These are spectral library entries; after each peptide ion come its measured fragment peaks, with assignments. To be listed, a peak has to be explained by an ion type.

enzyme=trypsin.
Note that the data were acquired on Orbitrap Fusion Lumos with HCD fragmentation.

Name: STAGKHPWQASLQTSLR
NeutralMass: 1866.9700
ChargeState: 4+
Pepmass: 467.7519
mz_array: [161.093, 171.076, 173.128, 175.120, 189.088, 201.124, 242.114, 288.204, 293.670, 375.236, 476.285, 497.255, 532.769, 564.291, 567.279, 576.284, 586.332, 587.319, 604.344, 623.824, 632.827]
intensity_array: [18, 8, 9, 22, 21, 6, 7, 34, 14, 34, 100, 14, 19, 16, 40, 33, 26, 41, 35, 6, 8]
label: ["a2", "b2-H2O", "int SL-CO", "y1", "b2", "int SL", "b3-H2O", "y2", "y5-H2O++", "y3", "y4", "b9++", "b10++", "b6-H2O", "b11-H2O++", "b11++", "y5-H2O", "y5-NH3", "y5", "b12-H2O++", "b12++"]
Reliability: 99%